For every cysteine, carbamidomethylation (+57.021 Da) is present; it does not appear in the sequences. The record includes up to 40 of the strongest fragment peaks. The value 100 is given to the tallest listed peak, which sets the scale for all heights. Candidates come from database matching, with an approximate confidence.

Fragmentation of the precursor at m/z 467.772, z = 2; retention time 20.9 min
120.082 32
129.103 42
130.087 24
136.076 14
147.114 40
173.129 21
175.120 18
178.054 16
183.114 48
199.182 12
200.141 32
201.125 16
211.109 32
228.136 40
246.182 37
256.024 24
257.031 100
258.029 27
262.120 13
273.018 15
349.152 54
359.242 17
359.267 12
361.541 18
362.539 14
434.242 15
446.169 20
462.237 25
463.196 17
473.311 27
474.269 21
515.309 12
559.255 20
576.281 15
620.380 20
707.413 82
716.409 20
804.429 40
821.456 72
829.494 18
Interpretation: LNSFNIVK [very high]
Elemental formula: C43H71N11O12
Backbone bonds with an ion: 7 of 7
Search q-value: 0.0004
Source protein: Protein-L-isoaspartate O-methyltransferase (pcm, Q1PVH9)
Residues: 118-125
Observed mass: 933.529 Da
Ions assigned: F immonium (120.082) | y1-H2O (129.103) | y1-NH3 (130.087) | y1 (147.114) | a2 (200.141) | b2-NH3 (211.109) | b2 (228.136) | y2 (246.182) | internal FN (262.120) | internal NSF (349.152) | y3 (359.267) | a4 (434.242) | b4 (462.237) | internal NSFN (463.196) | y4 (473.311) | b5-NH3 (559.255) | b5 (576.281) | y5 (620.380) | y6 (707.413) | y7-NH3 (804.429) | y7 (821.456)

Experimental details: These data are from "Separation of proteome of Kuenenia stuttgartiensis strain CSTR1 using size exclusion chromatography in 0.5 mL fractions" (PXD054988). The sample originates from Candidatus Kuenenia stuttgartensis. French press lysis, SEC (Superdex 200, 100 mM ammonium bicarbonate), GAPDH internal standard, DTT/IAA, trypsin digestion, C18 desalting, nano-LC-MS/MS on Orbitrap Fusion, 60 min gradient. The sample: run type: fraction series; strain: CSTR1; material: cell extract; extract: size exclusion fraction F18 (0.5 mL); fraction: F18. Protease used: trypsin. These are HCD spectra acquired on Orbitrap Fusion.